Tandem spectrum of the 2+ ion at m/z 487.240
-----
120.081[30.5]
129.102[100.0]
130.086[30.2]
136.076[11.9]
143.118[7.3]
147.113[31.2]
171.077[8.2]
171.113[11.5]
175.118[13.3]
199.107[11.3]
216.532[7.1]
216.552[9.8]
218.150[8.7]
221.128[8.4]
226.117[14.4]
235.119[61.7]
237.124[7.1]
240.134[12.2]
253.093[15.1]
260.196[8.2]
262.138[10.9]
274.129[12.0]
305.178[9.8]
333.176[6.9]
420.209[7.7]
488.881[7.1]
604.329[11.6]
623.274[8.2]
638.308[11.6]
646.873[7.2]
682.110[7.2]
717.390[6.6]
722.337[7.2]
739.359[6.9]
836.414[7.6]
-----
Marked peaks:
mz,ion
129.102,y1-H2O
235.119,b2
147.113,y1
120.081,imm F
130.086,y1-NH3
638.308,y6
171.113,PT-CO internal
199.107,PT internal
262.138,y2
420.209,y4
836.414,y8
722.337,y7-NH3
237.124,y5-H2O(2+)
333.176,y3
739.359,y7
Top candidate: HPTFASADK
Conf.: 0.99
Runners-up: none
Mods: none; Termini: one end was not made by the enzyme; Residues whose order the peaks leave open: F4-A5

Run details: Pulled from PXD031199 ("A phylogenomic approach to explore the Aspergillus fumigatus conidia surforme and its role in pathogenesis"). Sample conditions: material: conidial surface peptides (trypsin shaving); medium: potato dextrose agar. Protein cleavage by trypsin. The instrument used was Q Exactive HF.